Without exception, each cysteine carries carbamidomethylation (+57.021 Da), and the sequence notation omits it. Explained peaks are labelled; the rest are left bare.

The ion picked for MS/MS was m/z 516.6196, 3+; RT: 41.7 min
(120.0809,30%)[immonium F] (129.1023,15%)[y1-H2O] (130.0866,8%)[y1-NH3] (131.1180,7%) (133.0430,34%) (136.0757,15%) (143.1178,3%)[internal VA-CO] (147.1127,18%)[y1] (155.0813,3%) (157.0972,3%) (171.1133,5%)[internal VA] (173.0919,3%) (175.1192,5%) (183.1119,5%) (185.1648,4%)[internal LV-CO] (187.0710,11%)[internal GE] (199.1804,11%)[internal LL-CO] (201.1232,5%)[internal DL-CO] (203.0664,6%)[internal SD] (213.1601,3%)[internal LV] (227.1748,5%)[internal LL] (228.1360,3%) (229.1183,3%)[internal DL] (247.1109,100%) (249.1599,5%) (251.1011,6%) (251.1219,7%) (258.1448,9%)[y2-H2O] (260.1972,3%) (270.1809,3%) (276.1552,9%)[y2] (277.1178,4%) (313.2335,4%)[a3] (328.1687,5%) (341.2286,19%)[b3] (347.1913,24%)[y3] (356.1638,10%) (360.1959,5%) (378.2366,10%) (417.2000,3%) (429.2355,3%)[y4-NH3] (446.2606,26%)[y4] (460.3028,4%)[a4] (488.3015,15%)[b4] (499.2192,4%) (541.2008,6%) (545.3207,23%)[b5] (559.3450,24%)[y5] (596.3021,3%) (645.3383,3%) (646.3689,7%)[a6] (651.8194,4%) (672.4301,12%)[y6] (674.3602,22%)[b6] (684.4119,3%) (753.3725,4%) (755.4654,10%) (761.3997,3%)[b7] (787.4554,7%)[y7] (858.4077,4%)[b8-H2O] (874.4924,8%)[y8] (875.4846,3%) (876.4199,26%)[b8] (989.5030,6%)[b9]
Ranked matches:
- RAIFGESDLLVAEK (0.99)
Formula: C69H114N18O22 | Intensity explained: 58% | Bond coverage: 11 of 13 | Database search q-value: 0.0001 | Source protein: Triosephosphate isomerase (PSYICH_LOCUS10982, A0A9P0GCX0) | Position in protein: 104-117

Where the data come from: The sample comes from Psylliodes chrysocephalus. Recorded for this sample: material: whole body, adult females (pool of 4). Digestion protease: trypsin. Precursors were fragmented using HCD; instrument: Q Exactive.